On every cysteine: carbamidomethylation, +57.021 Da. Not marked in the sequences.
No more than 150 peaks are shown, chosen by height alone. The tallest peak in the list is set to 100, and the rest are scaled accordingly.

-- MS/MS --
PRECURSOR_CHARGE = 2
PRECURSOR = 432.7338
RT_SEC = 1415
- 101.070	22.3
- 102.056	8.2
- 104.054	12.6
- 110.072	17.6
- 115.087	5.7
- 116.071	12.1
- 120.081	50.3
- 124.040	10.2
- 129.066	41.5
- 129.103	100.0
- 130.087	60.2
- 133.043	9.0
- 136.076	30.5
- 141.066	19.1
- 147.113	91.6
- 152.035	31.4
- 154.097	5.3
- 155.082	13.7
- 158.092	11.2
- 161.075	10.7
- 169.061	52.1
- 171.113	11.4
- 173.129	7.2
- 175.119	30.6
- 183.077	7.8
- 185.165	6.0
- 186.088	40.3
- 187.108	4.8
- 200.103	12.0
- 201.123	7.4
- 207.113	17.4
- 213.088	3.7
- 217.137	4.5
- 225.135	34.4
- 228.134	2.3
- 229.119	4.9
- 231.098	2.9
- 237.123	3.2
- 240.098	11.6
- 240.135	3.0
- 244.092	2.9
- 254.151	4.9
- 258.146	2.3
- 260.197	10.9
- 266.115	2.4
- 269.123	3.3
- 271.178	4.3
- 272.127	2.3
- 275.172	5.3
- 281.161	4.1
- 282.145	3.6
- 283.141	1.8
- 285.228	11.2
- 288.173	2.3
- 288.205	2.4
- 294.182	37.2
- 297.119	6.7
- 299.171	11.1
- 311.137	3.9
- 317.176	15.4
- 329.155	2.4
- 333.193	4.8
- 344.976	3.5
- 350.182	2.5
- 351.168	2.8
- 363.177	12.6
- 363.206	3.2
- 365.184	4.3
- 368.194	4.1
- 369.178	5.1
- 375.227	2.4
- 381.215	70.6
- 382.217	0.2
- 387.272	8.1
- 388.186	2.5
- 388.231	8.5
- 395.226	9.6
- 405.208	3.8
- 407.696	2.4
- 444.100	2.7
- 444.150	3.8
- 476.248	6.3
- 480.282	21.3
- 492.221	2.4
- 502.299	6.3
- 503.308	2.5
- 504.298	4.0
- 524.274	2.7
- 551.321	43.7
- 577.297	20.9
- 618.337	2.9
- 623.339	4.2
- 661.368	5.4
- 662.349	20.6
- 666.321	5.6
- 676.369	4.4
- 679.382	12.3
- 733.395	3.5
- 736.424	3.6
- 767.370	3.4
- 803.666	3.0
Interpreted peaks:
mz,ion
129.103,y_1-H2O
147.113,y_1
381.215,y_3
130.087,y_1-NH3
169.061,b_2-NH3
120.081,immonium F
551.321,y_5
186.088,b_2
294.182,y_2
101.070,immonium Q
480.282,y_4
662.349,y_6-NH3
679.382,y_6
200.103,QA internal
171.113,AV internal
158.092,a_2
299.171,QAV internal
297.119,b_3-NH3
661.368,y_6-H2O
187.108,VS internal
363.206,y_3-H2O
240.135,AVS-H2O internal
258.146,AVS internal
382.217,y_3 iso1
Call: GQQAVSFK
Estimated probability: 99%
Molecular formula: C38H61N11O12
Theoretical neutral mass: 863.4501 Da
Intensity explained: 53%
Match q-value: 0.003

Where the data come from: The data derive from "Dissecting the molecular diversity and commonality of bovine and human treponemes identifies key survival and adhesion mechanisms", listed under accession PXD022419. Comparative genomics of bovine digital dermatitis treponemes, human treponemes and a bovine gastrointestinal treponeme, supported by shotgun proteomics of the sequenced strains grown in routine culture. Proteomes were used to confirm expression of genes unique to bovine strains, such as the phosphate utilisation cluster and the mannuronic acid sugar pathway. Experimental condition: material: cell pellet. The digest was prepared with trypsin. Spectrometer: Q Exactive.